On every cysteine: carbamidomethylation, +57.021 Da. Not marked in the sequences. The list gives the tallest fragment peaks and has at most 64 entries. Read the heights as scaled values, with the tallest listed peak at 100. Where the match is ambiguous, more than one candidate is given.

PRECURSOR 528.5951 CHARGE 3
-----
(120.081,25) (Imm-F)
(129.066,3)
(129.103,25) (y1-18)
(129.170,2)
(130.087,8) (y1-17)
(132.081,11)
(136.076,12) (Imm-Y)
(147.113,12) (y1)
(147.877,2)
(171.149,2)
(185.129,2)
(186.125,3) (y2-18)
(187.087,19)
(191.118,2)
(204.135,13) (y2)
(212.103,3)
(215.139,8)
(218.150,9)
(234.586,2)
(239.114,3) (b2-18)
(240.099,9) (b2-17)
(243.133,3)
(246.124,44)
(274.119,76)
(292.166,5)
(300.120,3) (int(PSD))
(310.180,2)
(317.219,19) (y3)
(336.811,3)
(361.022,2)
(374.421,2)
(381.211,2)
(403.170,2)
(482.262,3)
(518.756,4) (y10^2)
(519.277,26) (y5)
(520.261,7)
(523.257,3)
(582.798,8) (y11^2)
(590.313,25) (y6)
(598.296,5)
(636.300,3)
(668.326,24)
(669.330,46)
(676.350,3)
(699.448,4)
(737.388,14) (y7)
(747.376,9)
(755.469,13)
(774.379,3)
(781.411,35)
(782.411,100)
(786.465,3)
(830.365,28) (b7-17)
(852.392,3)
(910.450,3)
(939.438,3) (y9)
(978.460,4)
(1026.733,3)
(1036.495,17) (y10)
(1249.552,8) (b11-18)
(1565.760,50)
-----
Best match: QQYKPSDFASDLGK, probability 99%
PTMs: none; Elemental formula: C70H106N18O24; Theoretical neutral mass: 1582.7627 Da; Share of listed intensity explained: 33%; Bond coverage: 9 of 13; Species: Trichoplusia ni; Measured neutral mass: 1582.763 Da

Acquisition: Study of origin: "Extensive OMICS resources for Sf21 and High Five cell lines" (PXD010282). The study's record names Spodoptera frugiperda and Trichoplusia ni. The peptides result from digestion with trypsin. Fragment m/z values are singly charged equivalents where a charge could be assigned, and as recorded otherwise.